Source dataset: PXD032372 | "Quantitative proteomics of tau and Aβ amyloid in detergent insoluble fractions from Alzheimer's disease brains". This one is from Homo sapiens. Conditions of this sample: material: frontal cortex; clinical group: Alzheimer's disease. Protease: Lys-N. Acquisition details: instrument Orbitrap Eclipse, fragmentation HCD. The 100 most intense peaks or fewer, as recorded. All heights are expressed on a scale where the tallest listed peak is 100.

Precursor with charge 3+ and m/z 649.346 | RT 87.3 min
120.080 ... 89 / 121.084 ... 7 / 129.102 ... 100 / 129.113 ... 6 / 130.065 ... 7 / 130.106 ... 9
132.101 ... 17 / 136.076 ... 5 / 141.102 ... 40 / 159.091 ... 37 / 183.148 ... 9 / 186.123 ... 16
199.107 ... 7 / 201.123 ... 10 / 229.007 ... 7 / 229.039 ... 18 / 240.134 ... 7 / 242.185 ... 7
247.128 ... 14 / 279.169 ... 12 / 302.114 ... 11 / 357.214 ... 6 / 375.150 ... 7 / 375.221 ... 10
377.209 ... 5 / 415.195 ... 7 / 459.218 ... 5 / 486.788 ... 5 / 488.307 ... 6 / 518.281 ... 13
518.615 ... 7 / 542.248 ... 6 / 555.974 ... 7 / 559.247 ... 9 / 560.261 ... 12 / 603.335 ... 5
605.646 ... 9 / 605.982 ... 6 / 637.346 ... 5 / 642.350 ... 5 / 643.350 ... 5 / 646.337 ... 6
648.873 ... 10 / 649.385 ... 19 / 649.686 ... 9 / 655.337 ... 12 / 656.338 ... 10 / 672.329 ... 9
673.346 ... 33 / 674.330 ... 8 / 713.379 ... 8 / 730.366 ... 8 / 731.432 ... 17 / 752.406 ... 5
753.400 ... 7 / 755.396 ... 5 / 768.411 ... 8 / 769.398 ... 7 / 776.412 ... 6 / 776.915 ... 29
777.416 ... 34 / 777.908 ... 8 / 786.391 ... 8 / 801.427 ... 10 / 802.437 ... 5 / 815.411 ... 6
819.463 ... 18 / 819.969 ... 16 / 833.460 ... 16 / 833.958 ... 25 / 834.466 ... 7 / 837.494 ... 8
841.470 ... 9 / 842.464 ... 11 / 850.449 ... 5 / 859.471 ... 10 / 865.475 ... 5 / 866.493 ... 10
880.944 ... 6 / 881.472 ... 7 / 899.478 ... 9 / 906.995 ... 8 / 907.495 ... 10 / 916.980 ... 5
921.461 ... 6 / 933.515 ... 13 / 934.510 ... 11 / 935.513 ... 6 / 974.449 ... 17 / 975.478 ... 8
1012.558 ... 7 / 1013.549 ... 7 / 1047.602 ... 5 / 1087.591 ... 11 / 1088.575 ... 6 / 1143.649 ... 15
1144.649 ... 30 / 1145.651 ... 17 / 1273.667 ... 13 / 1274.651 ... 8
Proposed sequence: KSAD(+57.02)TLWDIQKDLKDL, probability 35% or (+57.02)-KSADTLWDIQKDLKDL, probability 30% or K(+57.02)SADTLWDIQKDLKDL, probability 20%
Protein match: L-lactate dehydrogenase B chain (LDHB, P07195)
Organism: Homo sapiens
Precursor neutral mass: 1945.016 Da
Peak labels, assuming the first: 132.101 y1 | 159.091 imm(W) | 199.107 b2-NH3 | 247.128 y2 | 357.214 y3-H2O | 375.221 y3 | 415.195 int. LWD | 459.218 b4 | 486.788 y8++ | 488.307 y4 | 542.248 b5-H2O | 560.261 b5 | 603.335 y5 | 637.346 y10++ | 655.337 b6-H2O | 656.338 b6-H2O M+1 | 673.346 b6 | 731.432 y6 | 786.391 b13++ | 841.470 y7-H2O | 842.464 y7-NH3 | 850.449 b14++ | 859.471 y7 | 974.449 b8 | 1087.591 y9 | 1273.667 y10